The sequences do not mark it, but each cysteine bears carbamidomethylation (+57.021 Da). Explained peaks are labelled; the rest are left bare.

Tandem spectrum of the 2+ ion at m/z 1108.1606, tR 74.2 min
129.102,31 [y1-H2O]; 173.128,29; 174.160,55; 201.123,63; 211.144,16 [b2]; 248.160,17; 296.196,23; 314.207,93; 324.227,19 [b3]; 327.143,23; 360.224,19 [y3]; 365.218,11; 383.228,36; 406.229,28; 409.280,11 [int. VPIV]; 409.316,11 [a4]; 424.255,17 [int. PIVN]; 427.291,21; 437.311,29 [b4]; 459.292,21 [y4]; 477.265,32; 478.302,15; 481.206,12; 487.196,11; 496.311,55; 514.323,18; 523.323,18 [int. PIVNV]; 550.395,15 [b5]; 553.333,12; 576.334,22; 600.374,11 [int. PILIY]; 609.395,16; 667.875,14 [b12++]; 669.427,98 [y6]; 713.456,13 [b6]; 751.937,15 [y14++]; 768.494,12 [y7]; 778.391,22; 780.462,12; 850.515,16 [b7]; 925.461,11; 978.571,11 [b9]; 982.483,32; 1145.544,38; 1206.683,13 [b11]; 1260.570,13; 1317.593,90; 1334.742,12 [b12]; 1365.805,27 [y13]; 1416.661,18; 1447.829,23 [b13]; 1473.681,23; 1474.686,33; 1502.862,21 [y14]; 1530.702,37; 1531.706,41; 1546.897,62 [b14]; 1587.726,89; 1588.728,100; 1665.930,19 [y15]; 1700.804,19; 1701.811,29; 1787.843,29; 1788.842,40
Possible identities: {"IPILIYHGAIDQIVPIVNVK": "very strong, 99%"}
PTMs: none
Explained intensity: 31%
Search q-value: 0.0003
Organism: Candida albicans
Residues whose order the peaks leave open: I1-P2, G8-A9, I10-D11, P15-I16, N18-K20
Another precursor seems to contribute: TVLLSLGGGVGDYGFSDVASATK, charge 2, m/z 1107.57; its peaks: b2 201.12, y2 248.16, b3 314.21, y4 406.23, b4 427.29, y5 477.27, b5 514.32, y6 576.33, y8 778.39, y9 925.46, y10 982.48, y11 1145.54, y12 1260.57, y13 1317.59, y14 1416.66, y15 1473.68, y16 1530.70, y17 1587.73, y18 1700.80, y19 1787.84

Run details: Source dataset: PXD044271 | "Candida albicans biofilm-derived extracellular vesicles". Taxon: Candida albicans. Sample details: strain: SC5314; material: biofilm-derived extracellular vesicles; medium: RPMI 1640 with HEPES; time: 48 h biofilm growth. The digesting enzyme was trypsin. Data acquired on Q Exactive HF.